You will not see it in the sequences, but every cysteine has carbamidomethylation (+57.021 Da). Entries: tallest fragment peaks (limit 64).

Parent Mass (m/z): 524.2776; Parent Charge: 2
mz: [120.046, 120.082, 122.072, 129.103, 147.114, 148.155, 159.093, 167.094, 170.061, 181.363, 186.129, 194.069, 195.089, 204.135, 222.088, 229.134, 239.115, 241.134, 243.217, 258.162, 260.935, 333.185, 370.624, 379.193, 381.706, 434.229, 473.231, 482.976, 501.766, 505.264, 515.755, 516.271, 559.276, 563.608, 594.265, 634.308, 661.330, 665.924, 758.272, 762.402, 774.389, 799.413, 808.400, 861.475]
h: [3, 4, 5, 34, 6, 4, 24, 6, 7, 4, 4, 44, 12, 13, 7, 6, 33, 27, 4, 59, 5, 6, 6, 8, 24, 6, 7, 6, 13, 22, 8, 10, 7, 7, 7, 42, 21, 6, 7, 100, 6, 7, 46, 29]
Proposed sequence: WVKEATEGK (prob. 0.99)
Modified residues: none
Molecular formula: C47H74N12O15
Monoisotopic mass: 1046.5397 Da
Precursor mass error: +0.9 ppm
Source protein: Alpha-2-antiplasmin (SERPINF2, P08697)
Protein positions: 207-215
Protein's organism: Homo sapiens
Observed mass: 1046.541 Da
Order not shown by the fragments: none
Fragment assignments: 147.114 is y1+, 204.135 is y2+, 333.185 is y3+, 434.229 is y4+, 505.264 is y5+, 634.308 is y6+, 762.402 is y7+, 381.706 is y7++, 861.475 is y8+, 129.103 is y1-H2O+, 258.162 is a2+, 159.093 is Imm-W

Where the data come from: Organism(s): Homo sapiens. Sample conditions: strain: MDA-MB-231 bone tropic 1833 subclone; material: conditioned medium (secretome); treatment: hypoxia (1% oxygen); time: 24 h; medium: serum-free DMEM; method: label-free. Dissociation method: HCD.